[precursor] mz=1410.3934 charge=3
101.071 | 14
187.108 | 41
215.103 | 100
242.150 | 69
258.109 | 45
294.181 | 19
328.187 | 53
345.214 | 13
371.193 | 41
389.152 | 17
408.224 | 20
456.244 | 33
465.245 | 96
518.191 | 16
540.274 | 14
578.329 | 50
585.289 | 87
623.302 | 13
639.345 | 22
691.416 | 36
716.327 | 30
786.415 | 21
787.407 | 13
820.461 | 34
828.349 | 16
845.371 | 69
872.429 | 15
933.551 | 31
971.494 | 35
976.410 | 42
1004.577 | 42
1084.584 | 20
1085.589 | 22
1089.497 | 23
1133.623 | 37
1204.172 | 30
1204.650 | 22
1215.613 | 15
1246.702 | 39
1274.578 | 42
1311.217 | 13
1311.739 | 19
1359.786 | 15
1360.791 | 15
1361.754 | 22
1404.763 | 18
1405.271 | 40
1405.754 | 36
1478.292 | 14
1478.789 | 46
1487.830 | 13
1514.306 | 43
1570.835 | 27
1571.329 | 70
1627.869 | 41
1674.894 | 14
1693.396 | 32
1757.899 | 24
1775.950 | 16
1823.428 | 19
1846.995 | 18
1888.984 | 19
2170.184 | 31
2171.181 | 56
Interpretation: DVLQEMEMLNAFSTTIHVPNIATGEQLLEALELLGNFK [0.99]
Bonds covered: 21 of 37
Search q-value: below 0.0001
Protein: Vesicle-fusing ATPase (Nsf, P46460)
Protein's organism: Mus musculus
Fragment matches:
immonium Q	101.07
a2	187.11
b2	215.10
internal-LQ	242.15
internal-QE	258.11
y2	294.18
b3	328.19
internal-LQE	371.19
internal-QEM	389.15
y3	408.22
b4	456.24
y4	465.25
internal-QEME	518.19
y5	578.33
b5	585.29
y6	691.42
b6	716.33
y7	820.46
b7-17	828.35
b7	845.37
b8	976.41
y9	1004.58
y20^2+	1085.59
b9	1089.50
y10	1133.62
y11	1246.70
b11	1274.58
y12	1359.79
y12 isotope	1360.79
y26^2+	1404.76
y26^2+ isotope	1405.27
y27^2+	1478.29
y27^2+ isotope	1478.79
y29^2+	1570.84
y29^2+ isotope	1571.33
y20	2170.18
y20 isotope	2171.18

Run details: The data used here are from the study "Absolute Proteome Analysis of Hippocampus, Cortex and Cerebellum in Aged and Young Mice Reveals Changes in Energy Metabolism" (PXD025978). Taxon: Mus musculus. Experimental condition: strain: C57BL/10J; extract: SDS lysate, MED FASP LysC and trypsin digest. Proteolytic enzyme: trypsin. Fragmentation: HCD; instrument: Q Exactive HF.